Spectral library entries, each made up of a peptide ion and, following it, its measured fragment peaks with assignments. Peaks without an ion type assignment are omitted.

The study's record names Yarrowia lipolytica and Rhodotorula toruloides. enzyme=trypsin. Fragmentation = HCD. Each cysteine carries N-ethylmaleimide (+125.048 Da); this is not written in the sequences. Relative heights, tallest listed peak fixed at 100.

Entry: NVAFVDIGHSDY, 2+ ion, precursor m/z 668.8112
110.071 4 immonium H
120.080 5 immonium F
136.076 2 immonium Y
171.112 2 int VA
182.081 3 y1
186.123 98 a2
191.117 3 int AF-CO
195.087 3 int GH
197.092 2 b2-NH3
201.123 4 int DI-CO
214.118 60 b2
219.113 4 int AF
229.118 7 int DI
257.162 3 a3
267.145 3 b3-H2O
268.129 4 b3-NH3
285.156 40 b3
395.204 2 int IGHS
397.147 2 int GHSD
404.230 2 a4
423.197 3 int DIGH
432.225 10 b4
433.208 3 int AFVD
503.189 3 y4-H2O
521.200 12 y4
560.210 3 y5-H2O
578.221 20 y5
691.304 18 y6
788.320 3 y7-H2O
806.330 32 y7
887.383 4 y8-H2O
905.399 34 y8
1034.459 6 y9-H2O
1052.466 53 y9
1105.492 8 y10-H2O
1123.503 100 y10
Conf.: 99%

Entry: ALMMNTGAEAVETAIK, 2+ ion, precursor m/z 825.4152
129.102 9 y1-H2O
130.086 8 y1-NH3
147.112 16 y1
157.132 34 a2
185.128 48 b2
316.168 58 b3
432.281 19 y4
561.324 23 y5
724.348 11 y14-H2O^2
731.439 14 y7
733.363 14 y14^2
816.402 15 precursor-H2O^2
860.473 49 y8
931.521 23 y9
988.529 100 y10
1089.580 82 y11
1185.617 19 y12-H2O
1203.617 91 y12
1317.622 20 y13-NH3
1334.656 49 y13
Conf.: 99%

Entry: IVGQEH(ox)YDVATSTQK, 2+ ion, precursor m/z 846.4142
129.102 5 y1-H2O
130.086 3 y1-NH3
147.112 7 y1
185.165 35 a2
186.087 14 int GQ
213.160 17 b2
257.161 5 y2-H2O
258.145 8 y2-NH3
275.172 7 y2
285.156 4 int VGQ
315.130 6 int GQE
376.219 11 y3
398.240 4 b4
414.198 3 int VGQE
463.251 28 y4
468.184 10 int GQEH(ox)
527.281 3 b5
564.299 35 y5
635.336 48 y6
680.335 3 b6
702.823 27 y12-H2O^2
711.830 5 y12^2
731.331 13 y13-H2O^2
731.825 14 y13-NH3^2
734.403 18 y7
740.339 100 y13^2
780.866 4 y14-H2O^2
781.361 5 y14-NH3^2
789.873 37 y14^2
837.405 6 precursor-H2O^2
849.430 16 y8
958.428 6 b8
1012.492 20 y9
1057.493 7 b9
1128.532 6 b10
1148.518 23 y10-NH3
1165.545 22 y10
1211.563 3 b11-H2O
1276.573 6 y11-H2O
1294.586 39 y11
1462.646 4 y13-NH3
1479.664 46 y13
Conf.: 90%